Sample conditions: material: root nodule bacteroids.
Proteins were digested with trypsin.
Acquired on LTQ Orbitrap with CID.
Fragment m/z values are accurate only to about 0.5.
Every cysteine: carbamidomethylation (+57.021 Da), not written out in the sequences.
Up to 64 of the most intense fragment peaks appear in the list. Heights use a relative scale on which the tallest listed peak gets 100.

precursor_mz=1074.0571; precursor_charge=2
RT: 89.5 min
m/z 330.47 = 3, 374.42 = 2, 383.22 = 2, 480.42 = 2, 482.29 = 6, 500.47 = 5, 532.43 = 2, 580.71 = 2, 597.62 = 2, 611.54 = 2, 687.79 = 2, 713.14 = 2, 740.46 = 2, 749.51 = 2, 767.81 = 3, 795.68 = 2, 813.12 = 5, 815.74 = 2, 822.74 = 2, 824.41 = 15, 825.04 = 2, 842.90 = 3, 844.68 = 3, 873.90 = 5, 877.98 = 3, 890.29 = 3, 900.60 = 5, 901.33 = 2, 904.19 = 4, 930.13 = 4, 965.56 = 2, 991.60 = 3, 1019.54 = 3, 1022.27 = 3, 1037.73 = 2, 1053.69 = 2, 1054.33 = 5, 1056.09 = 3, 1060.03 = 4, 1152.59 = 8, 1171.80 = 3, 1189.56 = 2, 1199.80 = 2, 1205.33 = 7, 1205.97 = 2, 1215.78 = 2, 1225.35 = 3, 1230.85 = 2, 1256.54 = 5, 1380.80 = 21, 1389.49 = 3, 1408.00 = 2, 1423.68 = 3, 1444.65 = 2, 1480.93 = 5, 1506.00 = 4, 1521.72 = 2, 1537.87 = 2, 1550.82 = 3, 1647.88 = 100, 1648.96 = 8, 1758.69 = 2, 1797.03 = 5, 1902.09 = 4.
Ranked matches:
* TLDAVPGIDLDDYASELIAR: strong, 90%
Calculated monoisotopic mass: 2146.0794 Da
Mass error: +9.4 ppm
Observed mass: 2146.100 Da
Residues the ladder does not order: T1-D3, A4-V5, G7-I8, D9-L10, D12-I18, A19-R20
Peak annotations:
m/z 330.47 = 3 b3, 374.42 = 2 n/a, 383.22 = 2 b4-18, 480.42 = 2 n/a, 482.29 = 6 b5-18, 500.47 = 5 b5, 532.43 = 2 n/a, 580.71 = 2 n/a, 597.62 = 2 b6, 611.54 = 2 n/a, 687.79 = 2 n/a, 713.14 = 2 n/a, 740.46 = 2 n/a, 749.51 = 2 b8-18, 767.81 = 3 n/a, 795.68 = 2 n/a, 813.12 = 5 n/a, 815.74 = 2 n/a, 822.74 = 2 n/a, 824.41 = 15 y15(2+), 825.04 = 2 n/a, 842.90 = 3 n/a, 844.68 = 3 n/a, 873.90 = 5 n/a, 877.98 = 3 n/a, 890.29 = 3 n/a, 900.60 = 5 n/a, 901.33 = 2 n/a, 904.19 = 4 n/a, 930.13 = 4 n/a, 965.56 = 2 n/a, 991.60 = 3 n/a, 1019.54 = 3 y9-18, 1022.27 = 3 n/a, 1037.73 = 2 y9, 1053.69 = 2 n/a, 1054.33 = 5 n/a, 1056.09 = 3 n/a, 1060.03 = 4 n/a, 1152.59 = 8 y10, 1171.80 = 3 n/a, 1189.56 = 2 n/a, 1199.80 = 2 n/a, 1205.33 = 7 n/a, 1205.97 = 2 n/a, 1215.78 = 2 n/a, 1225.35 = 3 n/a, 1230.85 = 2 n/a, 1256.54 = 5 n/a, 1380.80 = 21 y12, 1389.49 = 3 n/a, 1408.00 = 2 n/a, 1423.68 = 3 n/a, 1444.65 = 2 n/a, 1480.93 = 5 n/a, 1506.00 = 4 n/a, 1521.72 = 2 n/a, 1537.87 = 2 n/a, 1550.82 = 3 y14, 1647.88 = 100 y15, 1648.96 = 8 y15 M+1, 1758.69 = 2 n/a, 1797.03 = 5 n/a, 1902.09 = 4 b18.